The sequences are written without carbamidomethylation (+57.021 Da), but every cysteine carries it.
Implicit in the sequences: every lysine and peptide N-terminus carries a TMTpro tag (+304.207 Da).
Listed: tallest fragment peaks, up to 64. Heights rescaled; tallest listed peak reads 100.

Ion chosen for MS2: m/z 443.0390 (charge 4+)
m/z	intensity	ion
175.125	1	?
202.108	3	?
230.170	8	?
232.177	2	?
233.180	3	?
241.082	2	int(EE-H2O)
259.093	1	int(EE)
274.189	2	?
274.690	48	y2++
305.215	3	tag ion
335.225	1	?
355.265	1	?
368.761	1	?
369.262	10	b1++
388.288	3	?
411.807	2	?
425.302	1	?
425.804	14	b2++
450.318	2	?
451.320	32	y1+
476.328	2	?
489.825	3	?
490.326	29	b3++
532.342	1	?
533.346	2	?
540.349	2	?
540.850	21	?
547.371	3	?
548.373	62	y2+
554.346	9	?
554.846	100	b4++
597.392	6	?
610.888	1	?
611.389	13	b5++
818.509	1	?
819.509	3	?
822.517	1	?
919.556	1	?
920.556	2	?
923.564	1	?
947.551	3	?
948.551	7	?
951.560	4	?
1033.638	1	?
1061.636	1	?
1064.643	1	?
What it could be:
1. KLEEIPK 99%
Calculated mass: 1768.1280 Da
Explained intensity: 74%
Cleavages seen: 6 of 6
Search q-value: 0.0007
Taxon: Mus musculus
Order taken from the database: none

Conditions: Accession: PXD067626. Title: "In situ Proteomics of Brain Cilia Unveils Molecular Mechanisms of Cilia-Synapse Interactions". Organism: Mus musculus. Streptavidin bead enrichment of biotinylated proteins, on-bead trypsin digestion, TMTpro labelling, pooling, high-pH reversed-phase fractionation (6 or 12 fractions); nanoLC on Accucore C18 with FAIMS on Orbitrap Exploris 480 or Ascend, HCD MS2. Digestion enzyme: trypsin. Ions fragmented via HCD.